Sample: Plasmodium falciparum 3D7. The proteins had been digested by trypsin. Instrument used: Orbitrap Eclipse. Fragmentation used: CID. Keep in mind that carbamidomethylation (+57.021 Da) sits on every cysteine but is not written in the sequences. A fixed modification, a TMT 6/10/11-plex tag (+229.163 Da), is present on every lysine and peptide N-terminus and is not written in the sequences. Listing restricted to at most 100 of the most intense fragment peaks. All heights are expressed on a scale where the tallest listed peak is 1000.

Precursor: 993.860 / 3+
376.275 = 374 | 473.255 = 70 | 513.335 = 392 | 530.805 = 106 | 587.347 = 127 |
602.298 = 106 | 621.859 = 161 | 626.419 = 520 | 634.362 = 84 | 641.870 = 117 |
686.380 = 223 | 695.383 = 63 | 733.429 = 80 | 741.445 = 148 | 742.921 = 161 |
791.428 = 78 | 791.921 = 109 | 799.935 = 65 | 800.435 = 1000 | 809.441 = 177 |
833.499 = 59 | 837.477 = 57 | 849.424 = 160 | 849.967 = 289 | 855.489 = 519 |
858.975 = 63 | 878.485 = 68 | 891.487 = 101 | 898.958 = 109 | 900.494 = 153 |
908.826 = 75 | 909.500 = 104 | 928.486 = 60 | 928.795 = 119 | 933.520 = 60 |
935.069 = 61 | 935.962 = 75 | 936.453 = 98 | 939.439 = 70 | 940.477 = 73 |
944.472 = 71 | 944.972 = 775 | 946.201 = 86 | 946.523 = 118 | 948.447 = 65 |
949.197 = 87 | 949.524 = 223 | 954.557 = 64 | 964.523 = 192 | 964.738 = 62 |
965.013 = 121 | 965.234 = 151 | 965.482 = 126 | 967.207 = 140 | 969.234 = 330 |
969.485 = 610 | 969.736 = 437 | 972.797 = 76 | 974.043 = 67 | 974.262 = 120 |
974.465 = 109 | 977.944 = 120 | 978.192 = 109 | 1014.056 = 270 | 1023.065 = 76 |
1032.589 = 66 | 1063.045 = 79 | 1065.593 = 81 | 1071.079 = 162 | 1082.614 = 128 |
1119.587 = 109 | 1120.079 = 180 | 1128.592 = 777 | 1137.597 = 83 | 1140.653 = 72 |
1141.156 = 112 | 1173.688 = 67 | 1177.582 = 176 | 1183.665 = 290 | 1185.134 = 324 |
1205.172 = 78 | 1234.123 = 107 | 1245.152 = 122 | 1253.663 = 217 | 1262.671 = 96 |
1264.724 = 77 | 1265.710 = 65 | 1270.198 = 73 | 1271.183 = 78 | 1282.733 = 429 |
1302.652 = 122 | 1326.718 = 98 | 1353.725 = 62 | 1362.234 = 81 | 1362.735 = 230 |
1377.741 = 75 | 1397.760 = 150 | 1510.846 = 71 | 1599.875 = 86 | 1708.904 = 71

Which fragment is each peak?
800.435 -> b10-H3PO4(2+); 1128.592 -> b16-H3PO4(2+); 626.419 -> y3; 855.489 -> y5; 1282.733 -> y9; 513.335 -> y2; 376.275 -> y1; 1185.134 -> b17-H3PO4(2+); 1183.665 -> y8; 849.967 -> b11-H3PO4(2+); 1014.056 -> b14-H3PO4(2+); 686.380 -> b8-H3PO4(2+); 1253.663 -> b18-H3PO4(2+); 964.523 -> b13-H3PO4(2+); 1177.582 -> b16(2+); 1071.079 -> b15-H3PO4(2+); 742.921 -> b9-H3PO4(2+); 621.859 -> b7-H3PO4(2+); 849.424 -> b10(2+); 900.494 -> b12-H3PO4(2+); 1397.760 -> y10; 741.445 -> y4; 1082.614 -> y7; 587.347 -> b6(2+); 1245.152 -> y17-H2O(2+); 1302.652 -> b18(2+); 641.870 -> y9(2+); 1141.156 -> y16-H3PO4(2+) 13C; 898.958 -> b11(2+); 1234.123 -> b17(2+); 602.298 -> b3; 530.805 -> b5(2+); 1599.875 -> b10-H3PO4; 1065.593 -> y7-NH3; 1063.045 -> b14(2+); 1205.172 -> y17-H3PO4(2+); 1264.724 -> y9-H2O; 940.477 -> b12-H2O(2+); 1140.653 -> y16-H3PO4(2+); 1708.904 -> y13-H3PO4; 1510.846 -> y11; 473.255 -> b2; 1173.688 -> b6; 1265.710 -> y9-NH3; 954.557 -> y6; 837.477 -> y5-H2O

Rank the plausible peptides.
NEETKLS[+79.9663]EIDVTQVNDIHK - very high, 99%